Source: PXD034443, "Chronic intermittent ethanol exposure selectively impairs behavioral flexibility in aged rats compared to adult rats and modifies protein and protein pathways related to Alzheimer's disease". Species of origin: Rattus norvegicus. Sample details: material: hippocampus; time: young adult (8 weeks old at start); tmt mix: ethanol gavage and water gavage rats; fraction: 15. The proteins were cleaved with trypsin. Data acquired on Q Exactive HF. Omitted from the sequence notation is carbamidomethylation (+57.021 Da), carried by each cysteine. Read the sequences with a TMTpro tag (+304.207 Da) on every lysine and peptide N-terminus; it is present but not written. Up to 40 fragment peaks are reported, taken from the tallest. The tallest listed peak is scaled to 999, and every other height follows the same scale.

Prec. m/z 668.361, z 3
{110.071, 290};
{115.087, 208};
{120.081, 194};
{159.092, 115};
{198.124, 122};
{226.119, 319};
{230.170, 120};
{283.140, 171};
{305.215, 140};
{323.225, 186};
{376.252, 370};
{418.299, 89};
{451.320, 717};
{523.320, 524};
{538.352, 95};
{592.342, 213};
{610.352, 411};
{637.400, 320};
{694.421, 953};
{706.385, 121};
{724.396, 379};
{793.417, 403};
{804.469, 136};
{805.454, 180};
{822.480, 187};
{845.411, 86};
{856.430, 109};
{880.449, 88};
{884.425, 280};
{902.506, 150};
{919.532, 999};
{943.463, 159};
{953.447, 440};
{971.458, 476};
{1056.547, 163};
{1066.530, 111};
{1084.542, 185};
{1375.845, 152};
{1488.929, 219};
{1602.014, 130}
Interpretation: AFSNCSLPQGWK
Estimated confidence: near certain, 99%
Also possible: none
Modified residues: only the fixed ones
Monoisotopic mass: 2002.0592 Da
Intensity explained: 81%
Observed mass: 2002.061 Da
Order taken from the database: none
Annotated peaks: y1 = 451.320 | y2 = 637.400 | y3 = 694.421 | y4 = 822.480 | y5 = 919.532 | b1 = 376.252 | b2 = 523.320 | b3 = 610.352 | b4 = 724.396 | b5 = 884.425 | b6 = 971.458 | b7 = 1084.542 | y4-H2O = 804.469 | y4-NH3 = 805.454 | y5-NH3 = 902.506 | b3-H2O = 592.342 | b4-H2O = 706.385 | b6-H2O = 953.447 | b7-H2O = 1066.530 | a5 = 856.430 | a6 = 943.463 | a7 = 1056.547 | int PQ-CO = 198.124 | int PQ = 226.119 | int PQG = 283.140 | Imm-F = 120.081 | Imm-W = 159.092 | tag ion = 305.215